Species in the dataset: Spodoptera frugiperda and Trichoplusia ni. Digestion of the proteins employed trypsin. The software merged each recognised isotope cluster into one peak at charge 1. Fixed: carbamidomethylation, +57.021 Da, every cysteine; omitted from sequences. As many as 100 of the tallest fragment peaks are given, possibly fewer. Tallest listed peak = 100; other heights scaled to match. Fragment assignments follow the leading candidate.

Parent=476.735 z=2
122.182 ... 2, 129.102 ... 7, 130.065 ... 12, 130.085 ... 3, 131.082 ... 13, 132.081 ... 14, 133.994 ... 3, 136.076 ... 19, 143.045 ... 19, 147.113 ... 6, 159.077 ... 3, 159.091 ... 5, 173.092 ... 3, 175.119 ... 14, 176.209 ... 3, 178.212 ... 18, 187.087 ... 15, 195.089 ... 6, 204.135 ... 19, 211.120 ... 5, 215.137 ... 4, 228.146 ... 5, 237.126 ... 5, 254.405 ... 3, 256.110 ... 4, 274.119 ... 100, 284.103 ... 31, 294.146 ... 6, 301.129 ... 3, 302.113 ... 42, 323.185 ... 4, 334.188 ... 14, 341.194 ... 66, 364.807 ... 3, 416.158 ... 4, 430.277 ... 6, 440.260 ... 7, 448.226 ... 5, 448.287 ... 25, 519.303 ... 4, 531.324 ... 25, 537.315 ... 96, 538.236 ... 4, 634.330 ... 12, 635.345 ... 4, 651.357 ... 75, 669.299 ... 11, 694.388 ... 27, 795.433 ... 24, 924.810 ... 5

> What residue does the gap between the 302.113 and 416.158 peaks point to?
The gap comes to 114.045. The residue that fits is asparagine (N), residue mass 114.043.

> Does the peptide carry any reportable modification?
No.

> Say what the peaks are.
- y1, 147.113
- y2, 204.135
- y3, 341.194
- y4, 440.260
- y5, 537.315
- y6, 651.357
- b2, 302.113
- b3, 416.158
- y1-H2O, 129.102
- y1-NH3, 130.085
- y3-H2O, 323.185
- y6-NH3, 634.330
- b2-H2O, 284.103
- a2, 274.119
- HG internal, 195.089
- WN internal, 301.129
- PVH internal, 334.188
- immonium W, 159.091

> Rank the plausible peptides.
DWNPVHGK - 0.99

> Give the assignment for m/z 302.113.
You are looking at b2 at m/z 302.113, which corresponds to the first 2 residues (DW), charge 1+.

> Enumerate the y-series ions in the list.
y1, y2, y3, y4, y5 and y6.